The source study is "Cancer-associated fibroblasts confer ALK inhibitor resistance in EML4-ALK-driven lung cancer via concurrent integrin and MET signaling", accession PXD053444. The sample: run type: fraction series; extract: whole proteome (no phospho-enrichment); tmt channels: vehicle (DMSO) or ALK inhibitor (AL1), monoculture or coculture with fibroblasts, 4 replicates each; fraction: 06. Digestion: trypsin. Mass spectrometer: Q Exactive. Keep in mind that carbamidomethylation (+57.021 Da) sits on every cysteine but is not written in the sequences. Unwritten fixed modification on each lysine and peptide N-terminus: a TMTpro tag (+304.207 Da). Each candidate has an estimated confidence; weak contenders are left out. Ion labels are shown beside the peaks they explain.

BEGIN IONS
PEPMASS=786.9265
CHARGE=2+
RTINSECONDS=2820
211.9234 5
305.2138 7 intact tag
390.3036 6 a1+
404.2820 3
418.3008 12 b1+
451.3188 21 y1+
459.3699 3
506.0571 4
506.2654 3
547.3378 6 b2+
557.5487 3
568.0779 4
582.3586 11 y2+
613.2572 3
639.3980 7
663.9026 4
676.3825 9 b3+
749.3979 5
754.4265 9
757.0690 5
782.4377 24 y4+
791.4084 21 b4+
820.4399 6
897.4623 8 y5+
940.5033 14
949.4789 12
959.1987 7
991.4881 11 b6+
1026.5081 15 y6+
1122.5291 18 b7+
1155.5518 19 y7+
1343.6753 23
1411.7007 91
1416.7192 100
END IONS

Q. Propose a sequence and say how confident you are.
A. LEEDAEMK
Posterior probability: 99%

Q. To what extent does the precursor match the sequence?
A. The deviation from the calculated m/z of 786.9254 is +1.4 ppm.

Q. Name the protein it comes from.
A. Lupus La protein (SSB, P05455), residues 217 to 224.